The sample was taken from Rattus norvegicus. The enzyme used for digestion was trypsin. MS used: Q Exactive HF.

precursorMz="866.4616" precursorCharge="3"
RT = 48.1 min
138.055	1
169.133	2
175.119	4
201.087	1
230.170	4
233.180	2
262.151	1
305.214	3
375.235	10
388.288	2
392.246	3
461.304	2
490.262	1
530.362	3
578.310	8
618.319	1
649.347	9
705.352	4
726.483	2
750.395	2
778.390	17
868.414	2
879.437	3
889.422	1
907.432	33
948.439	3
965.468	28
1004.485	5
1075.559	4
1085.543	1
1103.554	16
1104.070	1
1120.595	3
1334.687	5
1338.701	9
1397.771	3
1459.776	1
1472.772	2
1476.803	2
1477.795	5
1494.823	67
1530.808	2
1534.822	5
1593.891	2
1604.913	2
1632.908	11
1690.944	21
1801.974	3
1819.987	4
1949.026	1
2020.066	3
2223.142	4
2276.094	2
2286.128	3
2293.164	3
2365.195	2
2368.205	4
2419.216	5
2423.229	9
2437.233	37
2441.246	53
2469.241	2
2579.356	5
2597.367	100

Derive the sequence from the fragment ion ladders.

The precursor sits at m/z 866.4616 with charge 3+, so the neutral mass is 2596.363 Da.

y series, read from the C-terminus, beginning at water plus a proton (19.018):
y1 175.119: +156.101 = R
y2 262.151: +87.032 = S
y3 375.235: +113.084 = L/I
y4 490.262: +115.027 = D
y5 618.319: +128.057 = Q
y6 705.352: +87.033 = S
y7 868.414: +163.062 = Y
y8 965.468: +97.054 = P
y9 1397.771: +432.303 = K(+304.21)
y10 1494.823: +97.052 = P
y11 1593.891: +99.068 = V
y12 1690.944: +97.053 = P
y13 1819.987: +129.043 = E
y14 1949.026: +129.039 = E
y15 2020.066: +71.040 = A
What remains between the final y ion and the whole peptide (MH+)? 577.30 = a gap that fits C(+57.02) + L/I, or S + W, after taking off the terminal +304.21 (order open)

The b-ion series, read from the N-terminus, with a start of 1.007 (one proton):
b1 392.246: +391.239 = S with the terminal +304.21
b? 578.310: +186.064 = a gap that fits W, or A + D, or E + G (order open)
b? 649.347: +71.037 = A
b? 778.390: +129.043 = E
b? 907.432: +129.042 = E
b? 1004.485: +97.053 = P
b? 1103.554: +99.069 = V
b? 1632.908: +529.354 = a gap that fits K(+304.21) + P (order open)
b? 2223.142: +590.234 = a stretch that the mass alone does not identify
Going from the last b ion to the whole peptide (MH+ minus water): 356.22 = a stretch that the mass alone does not identify

Putting the steps together: [TMTpro]-S<gap 186.064>AEEPVPK[TMTpro]PYSQDLSR. This is not a full sequence. L is written for L/I.

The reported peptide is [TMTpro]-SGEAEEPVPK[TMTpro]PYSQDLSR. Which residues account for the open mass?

The gap of 186.064 is GE, calculated 186.064.
The peptide's calculated mass is 2596.363 Da.

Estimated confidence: near certain
Fragment ions:
175.119,y(1)
201.087,internal-EA
262.151,y(2)
305.214,cleaved tag
375.235,y(3)
392.246,b(1)
490.262,y(4)
530.362,internal-PK[TMTpro]
578.310,b(3)
618.319,y(5)
649.347,b(4)
705.352,y(6)
726.483,internal-PVPK[TMTpro]
750.395,a(5)
778.390,b(5)
868.414,y(7)
879.437,a(6)
889.422,b(6)-H2O
907.432,b(6)
948.439,y(8)-NH3
965.468,y(8)
1004.485,b(7)
1075.559,a(8)
1085.543,b(8)-H2O
1103.554,b(8)
1397.771,y(9)
1476.803,y(10)-H2O
1477.795,y(10)-NH3
1494.823,y(10)
1593.891,y(11)
1604.913,a(10)
1632.908,b(10)
1690.944,y(12)
1801.974,y(13)-H2O
1819.987,y(13)
1949.026,y(14)
2020.066,y(15)
2223.142,b(15)
2597.367,precursor